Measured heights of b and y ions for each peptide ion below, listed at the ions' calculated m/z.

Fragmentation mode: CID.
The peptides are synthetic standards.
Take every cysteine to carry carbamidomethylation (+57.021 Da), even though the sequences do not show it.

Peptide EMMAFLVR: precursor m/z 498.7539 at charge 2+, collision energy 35
387.271|100.0 y_3
534.340|72.0 y_4
274.187|46.0 y_2
605.377|38.0 y_5
175.119|26.0 y_1
736.417|18.0 y_6
368.712|17.0 y_6(2+)
392.131|10.0 b_3
261.090|6.0 b_2
463.168|4.0 b_4
822.389|4.0 b_7
610.236|2.0 b_5
723.320|2.0 b_6
434.233|1.0 y_7(2+)

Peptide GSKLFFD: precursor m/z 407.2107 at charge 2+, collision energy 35
680.377|100.0 b_6
533.308|63.0 b_5
281.113|61.0 y_2
669.361|33.0 y_5
134.045|29.0 y_1
386.240|21.0 b_4
340.692|18.0 b_6(2+)
428.182|16.0 y_3
541.266|10.0 y_4
145.061|7.0 b_2
378.700|5.0 y_6(2+)
273.156|4.0 b_3
267.158|1.0 b_5(2+)

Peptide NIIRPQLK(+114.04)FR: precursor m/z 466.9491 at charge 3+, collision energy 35
586.357|100.0 y_8(2+)
228.134|7.0 b_2
529.815|4.0 y_7(2+)
451.764|2.0 y_6(2+)
642.899|2.0 y_9(2+)

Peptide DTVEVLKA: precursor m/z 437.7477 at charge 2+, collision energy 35
393.224|100.0 b_7(2+)
658.413|60.0 y_6
657.345|49.0 b_6
559.345|44.0 y_5
785.440|23.0 b_7
218.150|21.0 y_2
217.082|20.0 b_2
544.261|17.0 b_5
430.302|13.0 y_4
331.234|12.0 y_3
329.710|7.0 y_6(2+)
316.150|5.0 b_3
445.193|5.0 b_4
380.234|2.0 y_7(2+)

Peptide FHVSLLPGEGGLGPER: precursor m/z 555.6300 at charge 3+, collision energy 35
458.236|100.0 y_4
484.743|88.0 y_10(2+)
604.327|87.0 b_12(2+)
697.403|64.0 b_6
632.838|35.0 b_13(2+)
401.214|29.0 y_3
685.363|25.0 y_7
519.274|20.0 b_10(2+)
547.785|20.0 b_11(2+)
490.764|19.0 b_9(2+)
628.341|14.0 y_6
571.320|10.0 y_5
541.285|6.0 y_11(2+)
343.185|5.0 y_7(2+)
745.886|5.0 b_15(2+)
1094.563|5.0 b_11
286.164|4.0 y_5(2+)
397.732|4.0 b_7(2+)
584.319|4.0 b_5
968.480|4.0 y_10
285.135|3.0 b_2
349.205|3.0 b_6(2+)
426.242|3.0 b_8(2+)
871.427|3.0 y_9
980.520|3.0 b_9
314.674|2.0 y_6(2+)
384.203|2.0 b_3
681.364|2.0 b_14(2+)
814.405|2.0 y_8
1037.542|2.0 b_10
201.111|1.0 y_3(2+)
407.706|1.0 y_8(2+)
851.477|1.0 b_8

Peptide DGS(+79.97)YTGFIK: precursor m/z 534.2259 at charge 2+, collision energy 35
476.712|100.0 y_8(2+)
565.334|27.0 y_5
464.287|24.0 y_4
728.398|14.0 y_6
260.197|12.0 y_2
503.117|6.0 b_4
895.396|6.0 y_7
340.054|5.0 b_3
173.056|4.0 b_2
407.265|4.0 y_3
921.339|3.0 b_8
448.202|2.0 y_7(2+)
604.165|2.0 b_5
808.255|1.0 b_7

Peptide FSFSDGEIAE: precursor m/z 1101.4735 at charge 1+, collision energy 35
883.383|100.0 b_8
954.420|78.0 b_9
770.299|29.0 b_7
720.305|17.0 y_7
867.373|17.0 y_8
584.235|10.0 b_5
518.246|7.0 y_5
633.273|6.0 y_6
641.257|3.0 b_6

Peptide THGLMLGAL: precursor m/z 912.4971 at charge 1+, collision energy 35
781.403|100.0 b_8
653.344|44.0 b_6
710.365|22.0 b_7
540.260|15.0 b_5
409.219|10.0 b_4
674.391|6.0 y_7
617.369|5.0 y_6
373.245|3.0 y_4
504.285|3.0 y_5
811.449|3.0 y_8
296.135|2.0 b_3

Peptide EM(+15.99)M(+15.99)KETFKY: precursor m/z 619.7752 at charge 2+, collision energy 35
529.238|100.0 b_8(2+)
555.254|85.7 y_8(2+)
929.374|51.8 b_7
310.176|44.7 y_2
558.292|39.3 y_4
276.611|37.5 b_4(2+)
687.335|28.6 y_5
457.245|25.0 y_3
962.465|25.0 y_7
782.306|16.1 b_6
815.430|14.3 y_6
681.258|12.5 b_5
277.085|10.7 b_2
465.191|8.9 b_7(2+)
481.736|8.9 y_7(2+)
182.081|5.4 y_1
424.121|5.4 b_3
1057.469|5.4 b_8
391.657|3.6 b_6(2+)
552.216|3.6 b_4

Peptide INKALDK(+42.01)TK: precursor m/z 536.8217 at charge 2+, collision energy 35
845.509|100.0 y_7
825.483|85.0 b_7
248.160|80.0 y_2
418.266|66.0 y_3
228.134|46.0 b_2
655.377|38.0 b_6
926.531|31.0 b_8
463.769|12.0 b_8(2+)
423.258|10.0 y_7(2+)
717.414|5.0 y_6
356.229|3.0 b_3
413.245|3.0 b_7(2+)
328.192|2.0 b_6(2+)
480.280|2.0 y_8(2+)

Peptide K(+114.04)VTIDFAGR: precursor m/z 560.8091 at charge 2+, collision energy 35
779.405|100.0 y_7
342.214|27.0 b_2
450.246|25.0 y_4
678.357|22.0 y_6
443.261|13.0 b_3
671.372|13.0 b_5
303.178|5.0 y_3
878.473|5.0 y_8
232.140|4.0 y_2
283.140|4.0 y_5(2+)
889.478|4.0 b_7
818.441|3.0 b_6
390.206|2.0 y_7(2+)
445.243|2.0 b_7(2+)
565.273|2.0 y_5
946.499|2.0 b_8
175.119|1.0 y_1
278.676|1.0 b_4(2+)
409.724|1.0 b_6(2+)
473.753|1.0 b_8(2+)

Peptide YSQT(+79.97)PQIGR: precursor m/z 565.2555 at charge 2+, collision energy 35
570.336|100.0 y_5
440.208|93.0 y_7(2+)
232.140|88.0 y_2
483.724|70.0 y_8(2+)
751.350|56.0 y_6
345.224|53.0 y_3
251.103|37.0 b_2
379.161|24.0 b_3
898.371|16.0 b_7
879.408|14.0 y_7
966.440|14.0 y_8
473.283|13.0 y_4
175.119|12.0 y_1
785.287|12.0 b_6
285.672|11.0 y_5(2+)
955.392|4.0 b_8
376.179|3.0 y_6(2+)
657.228|1.0 b_5